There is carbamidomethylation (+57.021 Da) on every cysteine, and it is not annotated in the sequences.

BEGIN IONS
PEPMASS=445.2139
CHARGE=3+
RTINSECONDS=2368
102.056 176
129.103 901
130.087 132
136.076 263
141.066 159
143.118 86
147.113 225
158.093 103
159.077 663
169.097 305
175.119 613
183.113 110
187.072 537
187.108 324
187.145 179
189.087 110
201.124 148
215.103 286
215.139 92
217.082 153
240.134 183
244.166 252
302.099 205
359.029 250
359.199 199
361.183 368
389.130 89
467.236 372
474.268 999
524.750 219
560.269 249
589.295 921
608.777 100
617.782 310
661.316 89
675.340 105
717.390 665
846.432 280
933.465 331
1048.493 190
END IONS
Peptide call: VDADSEKDLGER
Chance of being right: 99%
Calculated monoisotopic mass: 1332.6157 Da
Mass error: +3.1 ppm
Explained intensity: 71%
Bond coverage: 10 of 11
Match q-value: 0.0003
Order not shown by the fragments: G10-E11
Matched peaks: 474.268 -> y4 | 589.295 -> y5 | 717.390 -> y6 | 159.077 -> int DA-28 | 175.119 -> y1 | 187.072 -> int DA | 467.236 -> y8(2+) | 361.183 -> y3 | 933.465 -> y8 | 187.108 -> a2 | 617.782 -> y11(2+) | 215.103 -> b2 | 846.432 -> y7 | 560.269 -> y10(2+) | 524.750 -> y9(2+) | 302.099 -> int DAD | 359.199 -> y6(2+) | 1048.493 -> y9 | 102.056 -> E immonium | 217.082 -> int SE | 189.087 -> int SE-28 | 158.093 -> y1-17 | 608.777 -> y11-18(2+) | 389.130 -> int DADS

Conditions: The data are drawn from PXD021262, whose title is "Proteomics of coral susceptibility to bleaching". Conditions of this sample: organism: Montipora capitata; material: coral tissue and skeletal matrix. Proteolysis was carried out with trypsin. Precursors were fragmented using HCD; instrument: Q Exactive.